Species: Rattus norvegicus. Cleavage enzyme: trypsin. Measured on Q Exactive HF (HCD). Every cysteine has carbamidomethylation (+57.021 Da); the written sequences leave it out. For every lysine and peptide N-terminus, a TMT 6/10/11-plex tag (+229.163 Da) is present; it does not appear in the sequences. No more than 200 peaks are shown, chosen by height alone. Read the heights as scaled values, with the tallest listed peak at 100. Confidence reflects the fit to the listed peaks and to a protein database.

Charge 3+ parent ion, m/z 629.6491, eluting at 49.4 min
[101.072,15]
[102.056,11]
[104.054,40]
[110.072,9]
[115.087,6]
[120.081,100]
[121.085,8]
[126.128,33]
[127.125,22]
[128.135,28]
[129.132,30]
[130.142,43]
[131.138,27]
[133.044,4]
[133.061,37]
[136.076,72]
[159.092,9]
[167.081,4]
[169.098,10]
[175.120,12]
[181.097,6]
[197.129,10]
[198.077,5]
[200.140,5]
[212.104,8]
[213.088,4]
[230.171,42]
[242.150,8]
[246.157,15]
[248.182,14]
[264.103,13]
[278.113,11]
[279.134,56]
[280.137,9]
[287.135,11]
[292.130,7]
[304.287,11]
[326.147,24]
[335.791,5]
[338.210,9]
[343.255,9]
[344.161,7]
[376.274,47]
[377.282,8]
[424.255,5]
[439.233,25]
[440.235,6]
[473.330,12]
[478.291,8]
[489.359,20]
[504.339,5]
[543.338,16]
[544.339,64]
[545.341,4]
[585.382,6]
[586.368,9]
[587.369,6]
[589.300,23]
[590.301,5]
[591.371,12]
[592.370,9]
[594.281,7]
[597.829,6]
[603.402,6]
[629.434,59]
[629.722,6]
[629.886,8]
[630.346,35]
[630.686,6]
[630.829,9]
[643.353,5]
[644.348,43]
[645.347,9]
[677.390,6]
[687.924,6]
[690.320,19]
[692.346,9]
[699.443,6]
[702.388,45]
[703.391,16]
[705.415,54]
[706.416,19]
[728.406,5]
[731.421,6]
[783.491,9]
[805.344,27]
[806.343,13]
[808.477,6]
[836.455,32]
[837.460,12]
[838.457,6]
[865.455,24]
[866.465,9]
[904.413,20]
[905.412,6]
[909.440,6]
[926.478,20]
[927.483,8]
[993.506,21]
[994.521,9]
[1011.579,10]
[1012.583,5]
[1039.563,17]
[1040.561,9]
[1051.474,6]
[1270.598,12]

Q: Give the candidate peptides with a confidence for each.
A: TFLNMFVDSNQDAR - confident

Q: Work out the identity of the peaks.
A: 101.072 immonium Q | 104.054 immonium M | 120.081 immonium F | 121.085 immonium F isotope | 126.128 tag reporter | 127.125 tag reporter | 128.135 tag reporter | 129.132 tag reporter | 130.142 tag reporter | 131.138 tag reporter | 175.120 y1 | 181.097 y3(2+) | 230.171 intact tag | 246.157 y2 | 344.161 y3-NH3 | 478.291 b2 | 591.371 b3 | 592.370 b3 isotope | 690.320 y6 | 705.415 b4 | 706.416 b4 isotope | 805.344 y7 | 806.343 y7 isotope | 836.455 b5 | 837.460 b5 isotope | 838.457 b5 2nd isotope | 904.413 y8 | 905.412 y8 isotope | 1051.474 y9

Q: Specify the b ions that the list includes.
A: b2, b3, b4 and b5.

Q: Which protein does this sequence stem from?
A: Mediator of RNA polymerase II transcription subunit 14 (Med14, D4A020), residues 967 to 980; the same sequence is also encoded elsewhere (other genes: 1).

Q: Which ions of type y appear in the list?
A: y1, y2, y3, y6, y7, y8 and y9.

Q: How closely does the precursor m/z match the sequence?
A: Calculated m/z 629.6471 implies an error of +3.1 ppm.